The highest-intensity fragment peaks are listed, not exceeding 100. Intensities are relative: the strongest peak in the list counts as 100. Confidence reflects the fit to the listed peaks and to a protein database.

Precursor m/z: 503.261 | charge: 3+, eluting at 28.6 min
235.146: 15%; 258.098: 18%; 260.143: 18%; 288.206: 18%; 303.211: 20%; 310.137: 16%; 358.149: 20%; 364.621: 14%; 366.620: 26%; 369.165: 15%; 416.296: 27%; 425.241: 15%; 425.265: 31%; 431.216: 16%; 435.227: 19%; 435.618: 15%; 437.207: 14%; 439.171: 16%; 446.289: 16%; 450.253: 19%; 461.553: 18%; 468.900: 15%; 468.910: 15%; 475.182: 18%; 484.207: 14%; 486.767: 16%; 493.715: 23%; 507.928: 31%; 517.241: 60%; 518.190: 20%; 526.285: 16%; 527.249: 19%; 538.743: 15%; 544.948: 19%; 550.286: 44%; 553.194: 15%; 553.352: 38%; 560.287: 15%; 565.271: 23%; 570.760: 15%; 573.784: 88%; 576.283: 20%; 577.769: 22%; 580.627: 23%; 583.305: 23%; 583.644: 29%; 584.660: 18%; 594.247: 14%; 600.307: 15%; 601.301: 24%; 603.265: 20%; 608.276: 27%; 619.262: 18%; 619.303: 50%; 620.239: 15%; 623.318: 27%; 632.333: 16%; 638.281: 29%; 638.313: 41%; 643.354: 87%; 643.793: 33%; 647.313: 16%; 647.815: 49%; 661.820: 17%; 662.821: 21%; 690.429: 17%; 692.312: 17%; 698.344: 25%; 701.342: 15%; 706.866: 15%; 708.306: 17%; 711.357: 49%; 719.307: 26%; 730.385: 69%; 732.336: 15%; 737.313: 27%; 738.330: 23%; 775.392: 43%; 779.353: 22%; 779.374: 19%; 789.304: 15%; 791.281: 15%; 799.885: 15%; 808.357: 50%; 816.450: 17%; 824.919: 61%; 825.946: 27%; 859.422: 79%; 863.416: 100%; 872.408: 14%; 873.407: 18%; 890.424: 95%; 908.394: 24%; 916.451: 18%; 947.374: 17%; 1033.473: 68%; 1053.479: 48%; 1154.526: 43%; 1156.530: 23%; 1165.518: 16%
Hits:
  YVVLC(pam)ESPQDKR (0.99)
Theoretical neutral mass: 1506.7501 Da
Bond coverage: 7 of 11
Protein: TBC1 domain family member 15 (TBC1D15, Q8TC07)
Precursor neutral mass: 1506.761 Da
Marked peaks:
573.784 y9(2+)
643.354 y5
859.422 y7
730.385 y6
1033.473 y8
517.241 y8(2+)
623.318 y10(2+)
565.271 y9-NH3(2+)
303.211 y2
235.146 a2

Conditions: The sample was prepared from Homo sapiens. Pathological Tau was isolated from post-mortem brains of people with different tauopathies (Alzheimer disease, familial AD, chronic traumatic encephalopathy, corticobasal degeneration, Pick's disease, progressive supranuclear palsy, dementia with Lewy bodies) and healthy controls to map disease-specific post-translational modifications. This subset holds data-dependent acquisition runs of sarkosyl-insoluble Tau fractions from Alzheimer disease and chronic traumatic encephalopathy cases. Sample details: material: cerebral cortex; clinical group: chronic traumatic encephalopathy; extract: sarkosyl-insoluble fraction. Cleaved with trypsin. Spectrometer: timsTOF Pro.